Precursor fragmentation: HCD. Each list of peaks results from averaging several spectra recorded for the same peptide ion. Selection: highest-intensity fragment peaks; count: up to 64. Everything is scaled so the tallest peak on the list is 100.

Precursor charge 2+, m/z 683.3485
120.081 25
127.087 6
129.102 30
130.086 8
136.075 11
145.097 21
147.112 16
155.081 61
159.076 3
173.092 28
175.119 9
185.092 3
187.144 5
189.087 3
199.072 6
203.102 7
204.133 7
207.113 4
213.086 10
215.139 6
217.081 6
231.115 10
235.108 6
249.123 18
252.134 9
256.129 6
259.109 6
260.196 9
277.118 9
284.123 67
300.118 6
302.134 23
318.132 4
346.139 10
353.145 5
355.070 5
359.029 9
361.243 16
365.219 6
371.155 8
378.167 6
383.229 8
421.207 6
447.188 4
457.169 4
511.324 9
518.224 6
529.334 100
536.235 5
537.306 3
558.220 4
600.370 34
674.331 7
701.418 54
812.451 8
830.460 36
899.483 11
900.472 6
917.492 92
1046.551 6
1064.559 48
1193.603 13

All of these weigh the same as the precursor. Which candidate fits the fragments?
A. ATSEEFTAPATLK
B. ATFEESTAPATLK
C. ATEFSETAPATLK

Choice C, ATEFSETAPATLK.

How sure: near certain, 99%
Fragment matches: y1 (147.112); y2 (260.196); y3 (361.243); y5 (529.334); y6 (600.370); y7 (701.418); y8 (830.460); y9 (917.492); y10 (1064.559); y11 (1193.603); b2 (173.092); b3 (302.134); b5 (536.235); y1-H2O (129.102); y1-NH3 (130.086); y5-H2O (511.324); y8-H2O (812.451); y9-H2O (899.483); y9-NH3 (900.472); y10-H2O (1046.551); b2-H2O (155.081); b3-H2O (284.123); b5-H2O (518.224); a2 (145.097); internal-TL-CO (187.144); internal-SE-CO (189.087); internal-SE-H2O (199.072); internal-FS-CO (207.113); internal-TL (215.139); internal-SE (217.081); internal-FS (235.108); internal-EF-CO (249.123); internal-EF-H2O (259.109); internal-EF (277.118); internal-SET-H2O (300.118); internal-SET (318.132); internal-TEF (378.167); internal-PATL (383.229); imm(F) (120.081)